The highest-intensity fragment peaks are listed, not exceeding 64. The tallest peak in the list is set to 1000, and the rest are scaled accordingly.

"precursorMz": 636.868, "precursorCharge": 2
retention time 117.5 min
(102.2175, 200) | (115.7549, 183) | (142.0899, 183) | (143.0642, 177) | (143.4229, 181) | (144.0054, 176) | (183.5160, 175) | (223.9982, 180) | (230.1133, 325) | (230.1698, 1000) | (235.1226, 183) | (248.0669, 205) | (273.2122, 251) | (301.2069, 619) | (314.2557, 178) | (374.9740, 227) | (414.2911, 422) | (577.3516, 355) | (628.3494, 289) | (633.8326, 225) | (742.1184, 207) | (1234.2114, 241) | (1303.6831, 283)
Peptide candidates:
* [TMT6plex]-AIYVGPGRPN [fairly confident]
Modified residues: a TMT 6/10/11-plex tag on the N-terminus
Formula: C55[13C]4H94N15[15N]O15
Monoisotopic mass: 1271.7189 Da
Matched intensity: 50%
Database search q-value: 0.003
Neutral mass: 1271.721 Da
Order taken from the database: V4-R8, P9-N10
Peak annotations: y2 at 230.1133, whole tag at 230.1698, a1 at 273.2122, b1 at 301.2069, b2 at 414.2911, b3 at 577.3516, precursor-NH3^2 at 628.3494

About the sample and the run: Sample: Oryctolagus cuniculus. The sample: strain: New Zealand White; material: left ventricular myocardium; tmt channels: daunorubicin-treated and saline control, 3 animals each. Proteolysis: trypsin. The fragmentation method was HCD, and the measurements were made on Q Exactive.